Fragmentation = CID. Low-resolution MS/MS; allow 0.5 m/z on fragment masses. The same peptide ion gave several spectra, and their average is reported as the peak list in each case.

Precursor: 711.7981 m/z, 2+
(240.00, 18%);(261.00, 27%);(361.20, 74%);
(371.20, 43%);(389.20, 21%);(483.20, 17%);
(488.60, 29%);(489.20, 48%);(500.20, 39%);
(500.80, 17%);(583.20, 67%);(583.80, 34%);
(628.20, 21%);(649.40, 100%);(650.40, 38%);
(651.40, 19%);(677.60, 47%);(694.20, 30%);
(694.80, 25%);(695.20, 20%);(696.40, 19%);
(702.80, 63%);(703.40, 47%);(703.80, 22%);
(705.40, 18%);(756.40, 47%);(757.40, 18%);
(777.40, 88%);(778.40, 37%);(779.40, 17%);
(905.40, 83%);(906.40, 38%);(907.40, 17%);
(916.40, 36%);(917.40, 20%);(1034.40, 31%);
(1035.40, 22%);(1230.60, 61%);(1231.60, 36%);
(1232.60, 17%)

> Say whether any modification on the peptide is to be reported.
Yes. Modification list: carbamidomethylation on C7.

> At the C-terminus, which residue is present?
It is arginine (R).

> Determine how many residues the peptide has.
Length: 10 residues.

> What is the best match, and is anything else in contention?
  EQMEQQC[+57.0215]QWR - very high

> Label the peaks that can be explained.
y3 489.20
y4 649.40
y5 777.40
y6 905.40
y7 1034.40
y8²⁺ 583.20
b3 389.20
b2-H2O 240.00
b3-H2O 371.20
b4-H2O 500.20
b5-H2O 628.20
b7-H2O 916.40
y2 or a3 361.20
precursor-H2O²⁺ 702.80
y4 13C 650.40
y5 13C 778.40
y6 13C 906.40
y7 13C 1035.40

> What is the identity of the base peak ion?
That peak, m/z 649.40, is y4: the last 4 residues (CQWR), charge 1+.

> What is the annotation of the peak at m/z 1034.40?
The peak at m/z 1034.40 is assigned to y7, which represents the last 7 residues (EQQCQWR), charge 1+.

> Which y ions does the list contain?
y3, y4, y5, y6, y7 and y8.